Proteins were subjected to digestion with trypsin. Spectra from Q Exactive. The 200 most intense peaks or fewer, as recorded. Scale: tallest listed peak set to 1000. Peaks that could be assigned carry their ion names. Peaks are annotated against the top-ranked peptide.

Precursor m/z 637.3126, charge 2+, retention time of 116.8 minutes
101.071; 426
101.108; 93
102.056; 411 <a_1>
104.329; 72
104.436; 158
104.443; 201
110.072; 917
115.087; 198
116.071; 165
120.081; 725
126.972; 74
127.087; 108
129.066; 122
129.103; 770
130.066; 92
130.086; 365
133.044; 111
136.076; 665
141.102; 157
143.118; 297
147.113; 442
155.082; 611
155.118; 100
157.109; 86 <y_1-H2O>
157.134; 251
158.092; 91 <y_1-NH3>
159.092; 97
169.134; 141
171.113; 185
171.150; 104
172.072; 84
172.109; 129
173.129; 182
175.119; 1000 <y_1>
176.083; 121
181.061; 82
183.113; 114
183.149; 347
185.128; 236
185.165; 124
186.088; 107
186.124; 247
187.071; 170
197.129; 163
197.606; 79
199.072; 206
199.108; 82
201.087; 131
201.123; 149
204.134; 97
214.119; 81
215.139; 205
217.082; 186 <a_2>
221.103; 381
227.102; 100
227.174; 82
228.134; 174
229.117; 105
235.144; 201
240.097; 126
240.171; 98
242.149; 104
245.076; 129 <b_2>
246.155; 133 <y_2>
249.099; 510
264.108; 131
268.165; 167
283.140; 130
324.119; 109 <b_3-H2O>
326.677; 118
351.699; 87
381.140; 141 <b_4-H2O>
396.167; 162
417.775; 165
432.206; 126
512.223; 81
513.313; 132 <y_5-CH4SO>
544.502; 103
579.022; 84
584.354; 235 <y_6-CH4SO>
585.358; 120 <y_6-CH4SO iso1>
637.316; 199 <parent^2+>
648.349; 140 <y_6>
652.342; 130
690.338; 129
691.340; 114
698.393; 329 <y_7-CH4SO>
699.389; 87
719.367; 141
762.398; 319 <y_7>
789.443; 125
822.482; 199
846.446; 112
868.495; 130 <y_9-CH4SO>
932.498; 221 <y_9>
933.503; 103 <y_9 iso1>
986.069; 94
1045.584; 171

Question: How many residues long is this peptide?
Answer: Number of residues: 12.

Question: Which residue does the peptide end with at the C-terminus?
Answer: Arginine [R].

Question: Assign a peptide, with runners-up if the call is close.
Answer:
- EDPGLNAAM[Oxidation]LAR | high